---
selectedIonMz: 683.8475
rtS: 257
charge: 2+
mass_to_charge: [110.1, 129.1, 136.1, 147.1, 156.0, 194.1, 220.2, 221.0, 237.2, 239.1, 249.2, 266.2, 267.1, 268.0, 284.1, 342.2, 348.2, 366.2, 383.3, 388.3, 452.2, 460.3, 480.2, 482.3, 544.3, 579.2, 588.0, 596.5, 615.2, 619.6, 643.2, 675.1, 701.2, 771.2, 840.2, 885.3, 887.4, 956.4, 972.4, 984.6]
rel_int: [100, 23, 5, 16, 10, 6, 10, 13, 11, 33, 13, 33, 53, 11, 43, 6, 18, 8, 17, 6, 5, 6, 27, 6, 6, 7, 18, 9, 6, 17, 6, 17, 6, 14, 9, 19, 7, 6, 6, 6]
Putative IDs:
1) HEVNYQNVVHK	99%
Formula: C60H91N19O18; Calculated mass: 1365.6789 Da; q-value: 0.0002; Measured neutral mass: 1365.680 Da; Order not fixed by the main ion series: H1-E2, V3-N4
Peaks accounted for: 129.1 is y1-H2O; 136.1 is immonium Y; 147.1 is y1; 239.1 is a2; 249.2 is b2-H2O; 266.2 is y2-H2O; 267.1 is b2; 284.1 is y2; 348.2 is b3-H2O; 383.3 is y3; 452.2 is a4; 480.2 is b4; 482.3 is y4; 596.5 is y5; 643.2 is b5; 675.1 is precursor-H2O^2; 771.2 is b6; 885.3 is b7; 887.4 is y7

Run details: The proteins underwent trypsin digestion. MS instrument: Orbitrap Fusion Lumos. Fragment m/z values are accurate only to about 0.5.